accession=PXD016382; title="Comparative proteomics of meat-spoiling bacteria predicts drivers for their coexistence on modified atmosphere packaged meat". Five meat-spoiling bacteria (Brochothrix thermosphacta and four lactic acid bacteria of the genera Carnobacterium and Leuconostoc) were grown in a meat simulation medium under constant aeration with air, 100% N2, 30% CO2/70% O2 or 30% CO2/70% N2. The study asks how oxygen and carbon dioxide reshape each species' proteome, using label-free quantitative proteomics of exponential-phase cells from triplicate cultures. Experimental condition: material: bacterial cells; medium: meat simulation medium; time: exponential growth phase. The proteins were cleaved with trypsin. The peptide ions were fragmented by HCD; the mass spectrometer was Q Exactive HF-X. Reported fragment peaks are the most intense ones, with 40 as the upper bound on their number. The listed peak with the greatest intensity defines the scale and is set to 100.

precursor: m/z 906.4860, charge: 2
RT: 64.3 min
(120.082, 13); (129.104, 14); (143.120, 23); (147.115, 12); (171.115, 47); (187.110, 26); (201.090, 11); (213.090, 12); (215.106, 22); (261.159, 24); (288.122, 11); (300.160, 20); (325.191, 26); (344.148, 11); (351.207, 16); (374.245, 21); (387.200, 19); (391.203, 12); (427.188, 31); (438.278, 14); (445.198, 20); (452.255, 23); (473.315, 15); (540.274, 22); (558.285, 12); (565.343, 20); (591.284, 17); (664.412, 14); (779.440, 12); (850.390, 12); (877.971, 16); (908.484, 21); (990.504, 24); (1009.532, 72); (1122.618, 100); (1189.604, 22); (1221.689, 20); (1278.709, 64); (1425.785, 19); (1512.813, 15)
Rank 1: VAESFGVITEDVLTGFK
Posterior probability: 99%
Formula: C83H130N18O27 | Precursor neutral mass: 1810.957 Da
Marked peaks:
(120.082, 13) <F immonium>; (129.104, 14) <y1-H2O>; (143.120, 23) <a2>; (147.115, 12) <y1>; (171.115, 47) <b2>; (187.110, 26) <int(DV-CO)>; (201.090, 11) <int(AE)>; (213.090, 12) <?>; (215.106, 22) <int(DV)>; (261.159, 24) <?>; (288.122, 11) <int(AES)>; (300.160, 20) <b3>; (325.191, 26) <?>; (344.148, 11) <int(EDV)>; (351.207, 16) <y3>; (374.245, 21) <?>; (387.200, 19) <?>; (391.203, 12) <int(SFGV)>; (427.188, 31) <?>; (438.278, 14) <?>; (445.198, 20) <int(TEDV)>; (452.255, 23) <y4>; (473.315, 15) <?>; (540.274, 22) <?>; (558.285, 12) <?>; (565.343, 20) <y5>; (591.284, 17) <b6>; (664.412, 14) <y6>; (779.440, 12) <y7>; (850.390, 12) <?>; (877.971, 16) <?>; (908.484, 21) <y8>; (990.504, 24) <?>; (1009.532, 72) <y9>; (1122.618, 100) <y10>; (1189.604, 22) <?>; (1221.689, 20) <y11>; (1278.709, 64) <y12>; (1425.785, 19) <y13>; (1512.813, 15) <y14>